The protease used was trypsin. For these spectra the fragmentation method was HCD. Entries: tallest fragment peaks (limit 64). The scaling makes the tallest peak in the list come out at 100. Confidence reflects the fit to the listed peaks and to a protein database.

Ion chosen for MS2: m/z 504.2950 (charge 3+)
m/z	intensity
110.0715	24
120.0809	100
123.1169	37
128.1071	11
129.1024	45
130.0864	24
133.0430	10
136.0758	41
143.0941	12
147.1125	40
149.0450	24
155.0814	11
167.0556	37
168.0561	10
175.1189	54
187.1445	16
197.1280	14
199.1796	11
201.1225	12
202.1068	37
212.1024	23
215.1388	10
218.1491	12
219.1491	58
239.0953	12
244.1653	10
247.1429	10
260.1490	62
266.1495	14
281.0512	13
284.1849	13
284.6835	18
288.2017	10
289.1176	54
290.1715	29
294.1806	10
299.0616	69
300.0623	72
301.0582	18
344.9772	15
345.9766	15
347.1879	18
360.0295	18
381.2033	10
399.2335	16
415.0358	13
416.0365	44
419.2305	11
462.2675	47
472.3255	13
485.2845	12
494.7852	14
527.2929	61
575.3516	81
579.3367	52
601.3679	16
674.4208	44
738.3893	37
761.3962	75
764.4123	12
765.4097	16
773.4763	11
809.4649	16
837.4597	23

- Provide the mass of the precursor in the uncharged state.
  1509.863 Da, obtained as 3 × (m/z − 1.00728).

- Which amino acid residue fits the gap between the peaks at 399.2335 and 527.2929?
  Observed 128.0594, residue mass 128.0586, matched to glutamine (Q).

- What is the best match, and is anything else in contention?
  - RLEQPNVVISLSR	0.99

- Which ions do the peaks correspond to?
  575.35: y5, 527.29: b4, 175.12: y1, 462.27: y4, 674.42: y6, 738.39: b6, 837.46: b7, 809.46: a7, 399.23: b3, 419.23: b7++

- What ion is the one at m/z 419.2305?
  For m/z 419.2305, the assignment is b7++: the first 7 residues (RLEQPNV), charge 2+.